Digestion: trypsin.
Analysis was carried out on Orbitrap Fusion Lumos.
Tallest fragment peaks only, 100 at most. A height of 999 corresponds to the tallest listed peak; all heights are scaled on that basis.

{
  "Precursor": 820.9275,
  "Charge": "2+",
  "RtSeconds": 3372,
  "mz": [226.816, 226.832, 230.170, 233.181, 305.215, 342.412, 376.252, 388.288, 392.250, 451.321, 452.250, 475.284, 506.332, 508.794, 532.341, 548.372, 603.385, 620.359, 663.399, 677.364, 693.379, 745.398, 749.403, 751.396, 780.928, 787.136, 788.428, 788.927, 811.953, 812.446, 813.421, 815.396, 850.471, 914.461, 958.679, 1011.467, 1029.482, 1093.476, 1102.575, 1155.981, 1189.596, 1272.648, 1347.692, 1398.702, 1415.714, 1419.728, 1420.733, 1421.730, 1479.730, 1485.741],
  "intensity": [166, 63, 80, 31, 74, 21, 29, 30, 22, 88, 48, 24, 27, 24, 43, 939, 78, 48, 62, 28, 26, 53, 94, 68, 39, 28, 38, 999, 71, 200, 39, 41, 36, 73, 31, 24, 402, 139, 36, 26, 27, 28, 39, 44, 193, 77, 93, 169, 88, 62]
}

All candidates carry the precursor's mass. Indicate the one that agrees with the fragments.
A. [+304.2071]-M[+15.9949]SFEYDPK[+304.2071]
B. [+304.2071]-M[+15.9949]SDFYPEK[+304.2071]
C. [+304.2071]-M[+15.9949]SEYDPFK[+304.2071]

Pick A, [+304.2071]-M[+15.9949]SFEYDPK[+304.2071]. Counting the matched b and y ions gives 8 for A, 4 for B and 4 for C.

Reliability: firm, 98%
Interpreted peaks: 788.927: parent-CH4SO++, 548.372: y2, 1029.482: b6-CH4SO, 1093.476: b6, 451.321: y1, 305.215: intact tag, 914.461: b5-CH4SO, 751.396: b4-CH4SO, 663.399: y3, 452.250: b1, 815.396: b4, 1102.575: y6, 1189.596: y7, 475.284: b2-CH4SO